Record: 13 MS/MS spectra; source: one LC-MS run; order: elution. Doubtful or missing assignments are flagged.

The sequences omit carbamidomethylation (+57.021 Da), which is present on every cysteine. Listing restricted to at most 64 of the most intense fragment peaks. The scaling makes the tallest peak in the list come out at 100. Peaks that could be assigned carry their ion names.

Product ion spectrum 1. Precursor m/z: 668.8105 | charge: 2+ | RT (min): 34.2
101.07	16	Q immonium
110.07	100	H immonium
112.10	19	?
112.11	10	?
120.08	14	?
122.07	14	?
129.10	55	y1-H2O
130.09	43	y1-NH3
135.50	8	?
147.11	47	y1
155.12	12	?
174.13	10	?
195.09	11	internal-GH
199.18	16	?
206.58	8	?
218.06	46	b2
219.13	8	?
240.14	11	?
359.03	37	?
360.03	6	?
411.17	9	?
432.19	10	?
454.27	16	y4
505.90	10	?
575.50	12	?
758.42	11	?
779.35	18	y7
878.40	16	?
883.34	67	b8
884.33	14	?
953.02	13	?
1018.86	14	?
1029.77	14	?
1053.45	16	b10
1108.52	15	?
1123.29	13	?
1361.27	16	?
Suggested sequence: GCIQVMGDLGHK with a sodium ion in place of a proton (+21.982 Da) (unlocalised)
Confidence: 90%
Alternatives: n/a

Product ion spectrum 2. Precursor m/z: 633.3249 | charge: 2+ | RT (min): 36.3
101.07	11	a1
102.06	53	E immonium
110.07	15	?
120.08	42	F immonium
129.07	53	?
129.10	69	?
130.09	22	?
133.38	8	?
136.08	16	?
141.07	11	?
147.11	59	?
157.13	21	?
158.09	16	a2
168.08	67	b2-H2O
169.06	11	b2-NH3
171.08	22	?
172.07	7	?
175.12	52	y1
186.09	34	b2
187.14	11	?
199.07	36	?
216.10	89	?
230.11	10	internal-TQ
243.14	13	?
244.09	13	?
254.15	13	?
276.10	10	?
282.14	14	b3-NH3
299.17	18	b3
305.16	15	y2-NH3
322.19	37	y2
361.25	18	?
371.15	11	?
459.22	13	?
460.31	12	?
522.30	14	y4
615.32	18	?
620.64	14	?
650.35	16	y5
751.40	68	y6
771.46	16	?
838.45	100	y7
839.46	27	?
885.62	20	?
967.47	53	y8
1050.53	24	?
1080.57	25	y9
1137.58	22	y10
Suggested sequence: QGLESTQTVFR
Confidence: 90%
Alternatives: n/a
Mods: none
Calculated monoisotopic mass: 1264.6412 Da
Precursor error: -4.7 ppm
Order not shown by the fragments: T8-V9

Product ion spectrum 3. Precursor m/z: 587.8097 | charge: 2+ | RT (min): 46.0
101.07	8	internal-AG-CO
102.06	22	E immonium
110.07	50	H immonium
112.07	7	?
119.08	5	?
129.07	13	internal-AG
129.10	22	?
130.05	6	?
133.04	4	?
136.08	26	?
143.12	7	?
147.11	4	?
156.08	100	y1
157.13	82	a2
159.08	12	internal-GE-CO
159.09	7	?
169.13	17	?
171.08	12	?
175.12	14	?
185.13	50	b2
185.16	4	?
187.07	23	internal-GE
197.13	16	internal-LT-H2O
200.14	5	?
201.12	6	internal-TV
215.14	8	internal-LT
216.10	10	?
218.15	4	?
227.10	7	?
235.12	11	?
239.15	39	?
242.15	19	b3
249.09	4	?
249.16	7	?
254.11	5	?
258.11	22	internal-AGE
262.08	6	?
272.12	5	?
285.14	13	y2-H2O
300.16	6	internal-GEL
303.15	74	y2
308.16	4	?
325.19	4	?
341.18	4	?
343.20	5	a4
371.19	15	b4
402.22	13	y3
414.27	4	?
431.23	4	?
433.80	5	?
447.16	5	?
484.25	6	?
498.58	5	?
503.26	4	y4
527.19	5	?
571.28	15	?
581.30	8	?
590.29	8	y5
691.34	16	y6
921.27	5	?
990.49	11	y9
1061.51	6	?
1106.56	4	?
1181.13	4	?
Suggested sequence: IAGELTSTVFH
Confidence: 99%
Alternatives: n/a
Mods: none
Calculated monoisotopic mass: 1173.6030 Da
Precursor error: +1.6 ppm
Specificity: one end was not made by the enzyme
Order not shown by the fragments: I1-A2

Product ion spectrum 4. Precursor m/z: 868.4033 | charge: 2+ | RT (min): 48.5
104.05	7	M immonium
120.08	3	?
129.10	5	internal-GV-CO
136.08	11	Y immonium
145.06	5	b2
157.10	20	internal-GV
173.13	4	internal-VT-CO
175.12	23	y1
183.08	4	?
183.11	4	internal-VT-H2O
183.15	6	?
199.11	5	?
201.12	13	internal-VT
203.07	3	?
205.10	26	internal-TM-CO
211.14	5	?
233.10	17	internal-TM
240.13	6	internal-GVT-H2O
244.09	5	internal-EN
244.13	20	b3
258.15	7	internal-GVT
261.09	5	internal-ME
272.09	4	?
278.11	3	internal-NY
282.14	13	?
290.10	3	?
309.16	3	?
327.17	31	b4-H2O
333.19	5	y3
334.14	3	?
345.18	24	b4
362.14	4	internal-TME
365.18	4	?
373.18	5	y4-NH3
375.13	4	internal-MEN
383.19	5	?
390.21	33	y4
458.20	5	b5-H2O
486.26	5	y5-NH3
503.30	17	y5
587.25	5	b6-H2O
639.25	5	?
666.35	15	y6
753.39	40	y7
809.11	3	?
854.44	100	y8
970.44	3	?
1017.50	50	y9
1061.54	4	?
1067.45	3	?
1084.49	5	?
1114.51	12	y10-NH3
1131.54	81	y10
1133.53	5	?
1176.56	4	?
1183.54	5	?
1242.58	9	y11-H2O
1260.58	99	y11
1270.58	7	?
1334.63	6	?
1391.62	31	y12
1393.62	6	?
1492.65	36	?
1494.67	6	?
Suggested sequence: SGVTMENYTSYLGGTR
Confidence: 99%
Alternatives: n/a
Mods: none
Calculated monoisotopic mass: 1734.7883 Da
Precursor error: +2.2 ppm
Specificity: one end was not made by the enzyme
Order not shown by the fragments: S1-G2, G14-T15

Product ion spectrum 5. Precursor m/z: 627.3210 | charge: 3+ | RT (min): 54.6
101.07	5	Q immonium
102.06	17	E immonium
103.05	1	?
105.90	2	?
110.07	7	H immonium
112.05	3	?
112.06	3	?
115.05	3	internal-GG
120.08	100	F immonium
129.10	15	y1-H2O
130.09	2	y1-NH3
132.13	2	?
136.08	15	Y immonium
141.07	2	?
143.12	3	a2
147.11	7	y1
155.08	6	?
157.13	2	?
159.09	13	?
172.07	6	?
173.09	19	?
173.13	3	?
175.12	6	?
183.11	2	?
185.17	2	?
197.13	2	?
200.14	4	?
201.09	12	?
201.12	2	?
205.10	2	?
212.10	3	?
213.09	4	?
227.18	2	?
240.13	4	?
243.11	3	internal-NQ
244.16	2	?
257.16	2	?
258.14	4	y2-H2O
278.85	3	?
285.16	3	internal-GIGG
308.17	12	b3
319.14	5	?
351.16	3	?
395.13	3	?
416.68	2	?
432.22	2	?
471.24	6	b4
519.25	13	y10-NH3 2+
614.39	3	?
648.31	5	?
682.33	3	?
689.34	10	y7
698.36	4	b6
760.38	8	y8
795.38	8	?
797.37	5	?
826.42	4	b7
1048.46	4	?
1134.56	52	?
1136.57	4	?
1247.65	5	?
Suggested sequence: AVHYINQFFAGIGGEEK
Confidence: 80%
Alternatives: none of these, probability 20%

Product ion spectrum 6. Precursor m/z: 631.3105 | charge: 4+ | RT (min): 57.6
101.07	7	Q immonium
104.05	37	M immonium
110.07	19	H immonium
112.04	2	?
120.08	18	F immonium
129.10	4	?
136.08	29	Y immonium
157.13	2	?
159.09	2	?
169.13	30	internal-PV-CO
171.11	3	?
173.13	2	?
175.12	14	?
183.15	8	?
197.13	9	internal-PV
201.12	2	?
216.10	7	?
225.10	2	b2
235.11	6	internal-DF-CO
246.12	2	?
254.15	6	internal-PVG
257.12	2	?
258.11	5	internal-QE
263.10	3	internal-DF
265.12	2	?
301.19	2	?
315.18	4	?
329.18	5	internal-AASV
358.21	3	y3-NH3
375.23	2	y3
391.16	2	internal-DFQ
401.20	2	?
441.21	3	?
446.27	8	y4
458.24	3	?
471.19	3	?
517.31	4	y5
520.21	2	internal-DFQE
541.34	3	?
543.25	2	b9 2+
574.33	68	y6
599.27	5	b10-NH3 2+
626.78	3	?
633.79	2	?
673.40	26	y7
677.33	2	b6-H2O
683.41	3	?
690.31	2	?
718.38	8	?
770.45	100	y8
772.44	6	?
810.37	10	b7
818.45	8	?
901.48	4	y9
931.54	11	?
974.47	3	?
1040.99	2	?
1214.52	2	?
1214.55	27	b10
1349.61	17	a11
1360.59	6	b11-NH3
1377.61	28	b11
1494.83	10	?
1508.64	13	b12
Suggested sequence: HSDNKIDFQEYMIMPVGAASVR[+14.0157]
Confidence: 35%
Alternatives: none of these, probability 65%

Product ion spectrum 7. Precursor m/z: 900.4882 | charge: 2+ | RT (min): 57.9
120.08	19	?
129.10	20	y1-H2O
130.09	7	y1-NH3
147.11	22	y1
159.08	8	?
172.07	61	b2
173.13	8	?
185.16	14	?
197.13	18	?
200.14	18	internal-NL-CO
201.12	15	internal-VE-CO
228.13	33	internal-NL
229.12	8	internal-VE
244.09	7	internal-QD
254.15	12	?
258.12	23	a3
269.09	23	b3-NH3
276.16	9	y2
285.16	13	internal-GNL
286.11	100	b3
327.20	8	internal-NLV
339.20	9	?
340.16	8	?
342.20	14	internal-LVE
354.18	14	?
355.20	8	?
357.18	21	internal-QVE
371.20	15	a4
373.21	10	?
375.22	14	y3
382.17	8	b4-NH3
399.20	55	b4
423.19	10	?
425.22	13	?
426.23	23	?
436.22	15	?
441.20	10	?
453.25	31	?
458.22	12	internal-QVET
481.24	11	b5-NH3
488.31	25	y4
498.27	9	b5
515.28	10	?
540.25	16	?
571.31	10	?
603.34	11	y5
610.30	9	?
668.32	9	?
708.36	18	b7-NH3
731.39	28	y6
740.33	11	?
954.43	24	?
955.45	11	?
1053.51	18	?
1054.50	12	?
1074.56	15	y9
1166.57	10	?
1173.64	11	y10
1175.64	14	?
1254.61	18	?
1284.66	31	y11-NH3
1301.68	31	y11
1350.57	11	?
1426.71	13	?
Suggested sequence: NGNLVQVETIQDLVEK picked at isotope +1
Confidence: 99%
Alternatives: n/a
Mods: none
Calculated monoisotopic mass: 1797.9472 Da
Order not shown by the fragments: N1-G2, E8-I10

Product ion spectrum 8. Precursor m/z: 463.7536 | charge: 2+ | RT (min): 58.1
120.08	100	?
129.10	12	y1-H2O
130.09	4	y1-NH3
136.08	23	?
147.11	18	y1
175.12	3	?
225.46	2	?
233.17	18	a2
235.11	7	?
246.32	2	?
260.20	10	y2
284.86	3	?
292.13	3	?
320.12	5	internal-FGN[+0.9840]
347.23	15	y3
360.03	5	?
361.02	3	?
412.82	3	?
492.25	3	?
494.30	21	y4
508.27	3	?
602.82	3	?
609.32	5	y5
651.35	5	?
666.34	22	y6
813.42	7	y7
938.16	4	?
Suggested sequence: LFGN[+0.9840]FSLK
Confidence: 99%
Alternatives: n/a
Mods: deamidation on N4
Calculated monoisotopic mass: 925.4909 Da
Precursor error: +1.9 ppm
Order not shown by the fragments: none

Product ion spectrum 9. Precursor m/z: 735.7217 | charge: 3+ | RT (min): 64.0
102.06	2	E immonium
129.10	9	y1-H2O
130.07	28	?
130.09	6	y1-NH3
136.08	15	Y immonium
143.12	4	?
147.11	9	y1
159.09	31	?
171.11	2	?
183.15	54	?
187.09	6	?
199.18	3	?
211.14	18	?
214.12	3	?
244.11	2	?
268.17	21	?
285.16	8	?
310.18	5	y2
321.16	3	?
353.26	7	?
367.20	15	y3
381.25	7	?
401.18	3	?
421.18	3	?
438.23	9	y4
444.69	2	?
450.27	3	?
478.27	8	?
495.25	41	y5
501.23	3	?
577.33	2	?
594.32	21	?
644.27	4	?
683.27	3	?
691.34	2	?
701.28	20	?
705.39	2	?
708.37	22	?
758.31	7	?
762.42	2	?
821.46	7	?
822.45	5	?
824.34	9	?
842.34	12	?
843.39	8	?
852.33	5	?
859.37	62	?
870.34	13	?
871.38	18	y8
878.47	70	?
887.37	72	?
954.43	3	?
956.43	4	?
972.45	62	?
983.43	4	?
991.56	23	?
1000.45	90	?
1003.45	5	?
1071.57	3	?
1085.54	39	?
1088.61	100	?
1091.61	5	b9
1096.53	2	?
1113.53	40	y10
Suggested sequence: REQ[+0.9840]SLLHLIKNDNFGAGYK picked at isotope +1
Confidence: 60%
Alternatives: none of these, probability 40%

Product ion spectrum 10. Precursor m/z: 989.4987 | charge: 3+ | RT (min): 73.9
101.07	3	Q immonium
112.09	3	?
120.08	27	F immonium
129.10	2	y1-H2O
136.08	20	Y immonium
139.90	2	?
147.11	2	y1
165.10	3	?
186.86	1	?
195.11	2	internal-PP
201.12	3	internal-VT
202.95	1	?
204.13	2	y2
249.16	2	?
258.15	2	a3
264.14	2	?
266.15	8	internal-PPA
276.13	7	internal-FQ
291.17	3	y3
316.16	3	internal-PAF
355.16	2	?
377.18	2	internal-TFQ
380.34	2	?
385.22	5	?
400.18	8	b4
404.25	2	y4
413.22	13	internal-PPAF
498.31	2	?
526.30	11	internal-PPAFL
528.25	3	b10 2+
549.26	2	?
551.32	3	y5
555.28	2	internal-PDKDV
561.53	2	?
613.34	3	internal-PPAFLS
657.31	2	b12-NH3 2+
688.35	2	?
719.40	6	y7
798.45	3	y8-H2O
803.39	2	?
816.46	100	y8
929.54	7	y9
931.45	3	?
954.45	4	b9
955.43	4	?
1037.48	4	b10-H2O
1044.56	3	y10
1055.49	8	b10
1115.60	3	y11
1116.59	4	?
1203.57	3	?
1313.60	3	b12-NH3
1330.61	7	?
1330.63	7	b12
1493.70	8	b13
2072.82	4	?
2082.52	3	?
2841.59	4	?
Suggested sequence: N[+0.9840]GLNPDKDVTFQYLSSAADIPPAFLSGK
Confidence: 80%
Alternatives: NGLN[+0.9840]PDKDVTFQYLSSAADIPPAFLSGK, probability 15%

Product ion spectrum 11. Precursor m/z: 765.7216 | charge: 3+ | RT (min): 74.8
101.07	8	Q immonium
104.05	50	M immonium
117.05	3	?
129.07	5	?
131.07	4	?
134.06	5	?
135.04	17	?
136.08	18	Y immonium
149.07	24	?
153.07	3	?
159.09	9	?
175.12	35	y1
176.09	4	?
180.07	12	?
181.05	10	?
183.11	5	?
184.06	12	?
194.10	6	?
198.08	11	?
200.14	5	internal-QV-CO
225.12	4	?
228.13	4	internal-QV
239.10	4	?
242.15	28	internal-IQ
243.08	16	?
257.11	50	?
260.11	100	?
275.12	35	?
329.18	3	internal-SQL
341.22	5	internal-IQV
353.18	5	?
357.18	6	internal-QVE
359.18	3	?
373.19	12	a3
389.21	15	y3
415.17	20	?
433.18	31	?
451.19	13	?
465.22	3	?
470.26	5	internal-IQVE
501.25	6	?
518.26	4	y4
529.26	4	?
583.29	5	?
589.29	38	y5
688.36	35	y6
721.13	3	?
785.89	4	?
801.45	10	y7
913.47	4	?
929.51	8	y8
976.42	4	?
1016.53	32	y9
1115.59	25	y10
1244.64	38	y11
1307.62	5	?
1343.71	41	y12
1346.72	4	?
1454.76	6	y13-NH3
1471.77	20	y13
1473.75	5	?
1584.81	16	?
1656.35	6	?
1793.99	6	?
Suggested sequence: EDRM[+15.9949]YIQVEVSQLVAEVDR
Confidence: 90%
Alternatives: n/a
Mods: oxidation on M4
Calculated monoisotopic mass: 2294.1213 Da
Precursor error: +9.5 ppm
Specificity: one end was not made by the enzyme
Order not shown by the fragments: E1-I6, V17-D18

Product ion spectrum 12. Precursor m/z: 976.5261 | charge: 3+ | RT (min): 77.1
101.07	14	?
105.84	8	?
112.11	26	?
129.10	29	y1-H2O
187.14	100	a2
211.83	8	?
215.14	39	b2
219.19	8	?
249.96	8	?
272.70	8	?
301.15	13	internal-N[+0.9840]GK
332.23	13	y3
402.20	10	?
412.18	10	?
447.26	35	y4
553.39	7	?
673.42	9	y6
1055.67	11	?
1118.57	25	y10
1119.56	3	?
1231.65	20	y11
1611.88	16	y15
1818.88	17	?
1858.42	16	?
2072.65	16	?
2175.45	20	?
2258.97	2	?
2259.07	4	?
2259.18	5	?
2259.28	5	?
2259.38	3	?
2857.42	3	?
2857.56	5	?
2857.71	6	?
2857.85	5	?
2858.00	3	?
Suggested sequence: TLESGGVIGALCASPALVLGSWDLLN[+0.9840]GKK
Confidence: 90%
Alternatives: n/a
Mods: deamidation on N26
Calculated monoisotopic mass: 2926.5474 Da
Precursor error: +3.1 ppm
Order not shown by the fragments: T1-L2, E3-S14, P15-V18, G20-D23, G27-K29

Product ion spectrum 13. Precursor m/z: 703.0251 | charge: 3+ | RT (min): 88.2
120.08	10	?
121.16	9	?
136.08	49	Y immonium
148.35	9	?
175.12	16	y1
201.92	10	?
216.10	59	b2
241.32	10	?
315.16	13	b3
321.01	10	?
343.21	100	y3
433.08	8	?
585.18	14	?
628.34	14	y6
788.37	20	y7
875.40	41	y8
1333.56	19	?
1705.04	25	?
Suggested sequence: TNVIEVALDYLSCGIDPAR picked at isotope +1
Confidence: 90%
Alternatives: n/a
Mods: only the fixed ones
Calculated monoisotopic mass: 2105.0463 Da
Order not shown by the fragments: T1-N2, I4-L11, G14-D16, P17-A18

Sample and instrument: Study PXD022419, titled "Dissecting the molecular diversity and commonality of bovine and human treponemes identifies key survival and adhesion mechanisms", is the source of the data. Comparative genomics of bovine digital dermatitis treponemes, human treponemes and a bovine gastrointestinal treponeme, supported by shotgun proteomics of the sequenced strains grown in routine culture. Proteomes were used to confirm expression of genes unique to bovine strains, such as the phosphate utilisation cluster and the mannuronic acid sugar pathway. Digestion was done with trypsin. MS instrument: Q Exactive.